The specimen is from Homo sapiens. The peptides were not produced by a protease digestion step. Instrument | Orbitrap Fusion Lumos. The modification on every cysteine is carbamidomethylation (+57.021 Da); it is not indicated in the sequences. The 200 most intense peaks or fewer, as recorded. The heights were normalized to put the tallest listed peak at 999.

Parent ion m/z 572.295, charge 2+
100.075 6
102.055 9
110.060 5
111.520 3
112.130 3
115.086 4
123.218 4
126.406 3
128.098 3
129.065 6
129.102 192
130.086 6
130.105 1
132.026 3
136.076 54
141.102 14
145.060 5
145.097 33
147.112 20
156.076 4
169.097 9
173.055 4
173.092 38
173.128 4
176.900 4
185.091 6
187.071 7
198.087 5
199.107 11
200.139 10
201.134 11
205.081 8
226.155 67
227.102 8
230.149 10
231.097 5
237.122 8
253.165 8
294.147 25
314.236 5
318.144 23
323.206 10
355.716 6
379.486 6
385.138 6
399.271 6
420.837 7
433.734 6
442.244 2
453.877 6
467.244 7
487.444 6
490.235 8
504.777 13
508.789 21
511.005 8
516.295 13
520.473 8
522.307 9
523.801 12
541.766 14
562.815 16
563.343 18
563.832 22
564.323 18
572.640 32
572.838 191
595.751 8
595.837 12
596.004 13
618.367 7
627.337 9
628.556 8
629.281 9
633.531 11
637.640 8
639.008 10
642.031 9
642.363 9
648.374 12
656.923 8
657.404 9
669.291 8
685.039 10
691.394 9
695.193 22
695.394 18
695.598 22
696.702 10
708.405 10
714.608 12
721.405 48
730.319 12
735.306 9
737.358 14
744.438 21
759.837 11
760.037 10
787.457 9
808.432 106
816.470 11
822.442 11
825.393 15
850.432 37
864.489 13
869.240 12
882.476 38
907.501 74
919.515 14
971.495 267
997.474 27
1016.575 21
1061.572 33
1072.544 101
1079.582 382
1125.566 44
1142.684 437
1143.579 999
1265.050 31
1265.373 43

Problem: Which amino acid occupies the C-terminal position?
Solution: K = lysine.

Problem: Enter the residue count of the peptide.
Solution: Length: 10 residues.

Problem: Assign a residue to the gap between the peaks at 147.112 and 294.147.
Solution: gap=147.035; residue=methionine (M) with oxidation; residue mass=147.035

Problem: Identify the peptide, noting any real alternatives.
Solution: ATYSGRTIM[Oxidation]K
Probability correct: 99%
Close rivals: none found

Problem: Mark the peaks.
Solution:
147.112 y1
294.147 y2
721.405 y6
808.432 y7
971.495 y8
1072.544 y9
173.092 b2
737.358 b7
850.432 b8
997.474 b9
129.102 y1-H2O
130.086 y1-NH3
230.149 y2-CH4SO
657.404 y6-CH4SO
744.438 y7-CH4SO
907.501 y8-CH4SO
318.144 b3-H2O
490.235 b9-H2O 2+
145.097 a2
822.442 a8
1143.579 precursor
136.076 imm. Y
130.105 y1-H2O isotope

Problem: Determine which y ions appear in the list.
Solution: y1, y2, y6, y7, y8 and y9.

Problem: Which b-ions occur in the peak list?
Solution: b2, b7, b8 and b9.

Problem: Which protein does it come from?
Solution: BCL-6 corepressor (BCOR, Q6W2J9), residues 1559 to 1568.

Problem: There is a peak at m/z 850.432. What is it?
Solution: The peak at m/z 850.432 is assigned to b8, which represents the first 8 residues (ATYSGRTI), charge 1+.